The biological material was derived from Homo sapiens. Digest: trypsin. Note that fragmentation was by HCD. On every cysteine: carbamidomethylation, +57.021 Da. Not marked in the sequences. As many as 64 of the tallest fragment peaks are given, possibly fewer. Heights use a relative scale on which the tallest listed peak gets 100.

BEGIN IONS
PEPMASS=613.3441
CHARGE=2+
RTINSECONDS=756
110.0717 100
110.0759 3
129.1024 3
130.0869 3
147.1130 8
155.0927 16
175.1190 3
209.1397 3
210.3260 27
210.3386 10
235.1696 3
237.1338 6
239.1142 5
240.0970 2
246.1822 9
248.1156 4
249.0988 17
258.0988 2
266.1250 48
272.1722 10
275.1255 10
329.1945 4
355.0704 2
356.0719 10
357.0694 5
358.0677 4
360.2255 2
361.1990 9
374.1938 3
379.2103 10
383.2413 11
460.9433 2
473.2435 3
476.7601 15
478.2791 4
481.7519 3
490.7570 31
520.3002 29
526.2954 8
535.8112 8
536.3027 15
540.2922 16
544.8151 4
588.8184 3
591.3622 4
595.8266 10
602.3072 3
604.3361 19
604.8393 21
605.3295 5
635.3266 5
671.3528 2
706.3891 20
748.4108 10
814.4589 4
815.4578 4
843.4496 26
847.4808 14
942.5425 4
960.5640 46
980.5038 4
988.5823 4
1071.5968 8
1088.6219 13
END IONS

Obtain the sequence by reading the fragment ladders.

Since the precursor at m/z 613.3441 has charge 2+, its neutral mass is 1224.674 Da.

y fragments, read from the C-terminus, starting with one water and one proton (19.018):
y1 147.1130: +128.0952 = K
y2 246.1822: +99.0692 = V
y3 383.2413: +137.0591 = H
y4 520.3002: +137.0589 = H
y5 635.3266: +115.0264 = D
y6 748.4108: +113.0842 = L/I
y7 847.4808: +99.0700 = V
y8 960.5640: +113.0832 = L/I
y9 1088.6219: +128.0579 = Q
Mass difference, last y ion to MH+: 137.06 = H

With a proton (1.007) as the starting point, the b ladder from the N-terminus reads:
b2 266.1250: +265.1177 = perhaps H + Q (order unknown)
b3 379.2103: +113.0853 = L/I
b4 478.2791: +99.0688 = V
b5 591.3622: +113.0831 = L/I
b6 706.3891: +115.0269 = D
b7 843.4496: +137.0605 = H
b8 980.5038: +137.0542 = H
Gap between the last b ion and the whole peptide (MH+, less water): 227.17 = perhaps K + V (order unknown)

The peptide HQLVLDHHVK is the match, with a theoretical mass of 1224.673 Da. These steps cannot tell L from I.

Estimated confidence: 0.99
Ions assigned: 110.07 imm. H | 129.10 y1-H2O | 130.09 y1-NH3 | 147.11 y1 | 209.14 int(HV-CO) | 237.13 int(HV) | 246.18 y2 | 248.12 b2-H2O | 249.10 b2-NH3 | 266.13 b2 | 275.13 int(HH) | 361.20 b3-H2O | 374.19 int(HHV) | 379.21 b3 | 383.24 y3 | 478.28 b4 | 481.75 b8-H2O^2 | 490.76 b8^2 | 520.30 y4 | 535.81 y9-H2O^2 | 536.30 y9-NH3^2 | 540.29 b9^2 | 544.82 y9^2 | 591.36 b5 | 604.34 prec-H2O^2 | 604.84 prec-H2O^2 isotope | 635.33 y5 | 706.39 b6 | 748.41 y6 | 815.46 a7 | 843.45 b7 | 847.48 y7 | 960.56 y8 | 980.50 b8 | 1071.60 y9-NH3 | 1088.62 y9